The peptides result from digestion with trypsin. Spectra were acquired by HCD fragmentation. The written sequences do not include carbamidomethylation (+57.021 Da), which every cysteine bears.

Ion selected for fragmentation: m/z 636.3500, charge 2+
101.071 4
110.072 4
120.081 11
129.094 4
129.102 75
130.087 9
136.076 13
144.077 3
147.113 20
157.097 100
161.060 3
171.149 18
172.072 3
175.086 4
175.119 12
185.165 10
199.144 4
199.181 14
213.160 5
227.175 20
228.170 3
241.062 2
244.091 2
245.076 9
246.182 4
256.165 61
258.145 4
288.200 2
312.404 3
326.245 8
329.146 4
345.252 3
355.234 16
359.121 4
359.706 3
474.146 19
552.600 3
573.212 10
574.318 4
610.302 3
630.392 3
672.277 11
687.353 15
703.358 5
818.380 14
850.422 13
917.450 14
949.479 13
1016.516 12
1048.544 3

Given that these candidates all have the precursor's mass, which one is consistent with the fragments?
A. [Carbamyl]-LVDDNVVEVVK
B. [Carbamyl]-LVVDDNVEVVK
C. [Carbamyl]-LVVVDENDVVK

Final answer: C, [Carbamyl]-LVVVDENDVVK. How many b and y ions match? 6 for A, 8 for B and 11 for C.

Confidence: highly likely
Fragment annotation:
| m/z | ion |
|---|---|
| 129.10 | a1 |
| 130.09 | y1-NH3 |
| 147.11 | y1 |
| 157.10 | b1 |
| 171.15 | internal VV-CO |
| 199.14 | internal VV |
| 228.17 | a2 |
| 244.09 | internal EN |
| 245.08 | internal DE |
| 246.18 | y2 |
| 256.17 | b2 |
| 329.15 | internal NDV |
| 345.25 | y3 |
| 355.23 | b3 |
| 359.12 | internal DEN |
| 474.15 | internal DEND |
| 574.32 | y5 |
| 703.36 | y6 |
| 818.38 | y7 |
| 917.45 | y8 |
| 1016.52 | y9 |